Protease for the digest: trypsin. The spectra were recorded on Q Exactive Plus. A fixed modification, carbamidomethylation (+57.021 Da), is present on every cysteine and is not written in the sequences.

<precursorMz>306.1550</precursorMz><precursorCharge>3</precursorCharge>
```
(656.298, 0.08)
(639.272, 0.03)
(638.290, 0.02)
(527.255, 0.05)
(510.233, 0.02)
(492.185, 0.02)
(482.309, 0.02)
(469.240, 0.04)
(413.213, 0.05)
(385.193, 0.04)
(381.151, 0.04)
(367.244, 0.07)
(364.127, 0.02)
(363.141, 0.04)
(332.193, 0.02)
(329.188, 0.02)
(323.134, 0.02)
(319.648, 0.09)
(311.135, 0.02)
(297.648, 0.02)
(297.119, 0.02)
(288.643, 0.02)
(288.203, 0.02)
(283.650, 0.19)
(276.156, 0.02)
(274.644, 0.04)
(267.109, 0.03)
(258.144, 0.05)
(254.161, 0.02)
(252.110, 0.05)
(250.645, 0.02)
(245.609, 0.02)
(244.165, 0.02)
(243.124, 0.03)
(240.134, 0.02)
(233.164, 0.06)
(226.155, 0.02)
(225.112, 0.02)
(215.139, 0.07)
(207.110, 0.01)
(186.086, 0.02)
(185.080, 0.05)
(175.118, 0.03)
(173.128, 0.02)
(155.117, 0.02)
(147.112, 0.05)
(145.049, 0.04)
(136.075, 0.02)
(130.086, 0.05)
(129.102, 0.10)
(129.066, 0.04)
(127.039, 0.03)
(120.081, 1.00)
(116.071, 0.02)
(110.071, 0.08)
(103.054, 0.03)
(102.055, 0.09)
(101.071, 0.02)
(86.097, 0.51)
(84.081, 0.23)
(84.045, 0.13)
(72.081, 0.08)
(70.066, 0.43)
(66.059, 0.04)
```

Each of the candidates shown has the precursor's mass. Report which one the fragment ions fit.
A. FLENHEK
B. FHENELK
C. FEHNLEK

(A)

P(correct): 0.99
Fragment ions: 84.05 = immonium E-H2O; 84.08 = immonium K-NH3; 86.10 = immonium L/I; 102.06 = immonium E; 110.07 = immonium H; 120.08 = immonium F; 129.10 = y1-H2O+; 130.09 = y1-NH3+; 147.11 = y1+; 207.11 = y3++; 233.16 = a2+; 252.11 = internal NH; 258.14 = y2-H2O+; 267.11 = internal HE; 276.16 = y2+; 319.65 = y5-H2O++; 363.14 = internal ENH-H2O; 381.15 = internal ENH; 385.19 = y6++; 413.21 = y3+; 510.23 = y4-NH3+; 527.26 = y4+; 638.29 = y5-H2O+; 639.27 = y5-NH3+; 656.30 = y5+